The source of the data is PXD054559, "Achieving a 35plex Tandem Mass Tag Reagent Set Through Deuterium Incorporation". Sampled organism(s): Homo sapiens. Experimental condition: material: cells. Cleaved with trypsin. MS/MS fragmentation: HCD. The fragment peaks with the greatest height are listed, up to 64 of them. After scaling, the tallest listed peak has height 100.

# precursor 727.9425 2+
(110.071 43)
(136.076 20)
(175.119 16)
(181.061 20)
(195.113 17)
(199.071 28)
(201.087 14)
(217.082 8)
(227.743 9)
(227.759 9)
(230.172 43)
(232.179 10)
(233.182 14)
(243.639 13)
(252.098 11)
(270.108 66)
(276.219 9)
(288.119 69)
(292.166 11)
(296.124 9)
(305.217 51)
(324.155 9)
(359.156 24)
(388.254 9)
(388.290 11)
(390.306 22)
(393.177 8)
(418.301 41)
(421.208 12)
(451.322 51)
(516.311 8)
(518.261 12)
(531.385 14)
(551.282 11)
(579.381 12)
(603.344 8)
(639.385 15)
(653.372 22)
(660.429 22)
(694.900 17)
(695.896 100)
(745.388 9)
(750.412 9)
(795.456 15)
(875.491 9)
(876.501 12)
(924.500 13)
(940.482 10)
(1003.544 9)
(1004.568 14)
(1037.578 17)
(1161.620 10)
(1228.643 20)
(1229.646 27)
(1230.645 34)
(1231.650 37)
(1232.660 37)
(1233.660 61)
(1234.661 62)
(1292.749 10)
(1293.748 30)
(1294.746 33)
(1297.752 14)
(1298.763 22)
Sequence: [+304.2071]-IIESEQK[+304.2071]
Conf.: 99%
Next best: none in contention
Modifications: a TMTpro tag on the N-terminus and a TMTpro tag on K7; Formula: C52[13C]14H113N11[15N]4O20; Precursor error: +4.6 ppm; Backbone bonds with an ion: 5 of 6; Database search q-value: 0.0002; Organism: Homo sapiens; Measured neutral mass: 1453.870 Da; Stretches of unproven order: S4-E5
Peak labels: 305.217 -> tag ion; 390.306 -> a1; 418.301 -> b1; 451.322 -> y1; 531.385 -> b2; 579.381 -> y2; 660.429 -> b3; 795.456 -> y4; 876.501 -> b5; 924.500 -> y5; 1004.568 -> b6; 1037.578 -> y6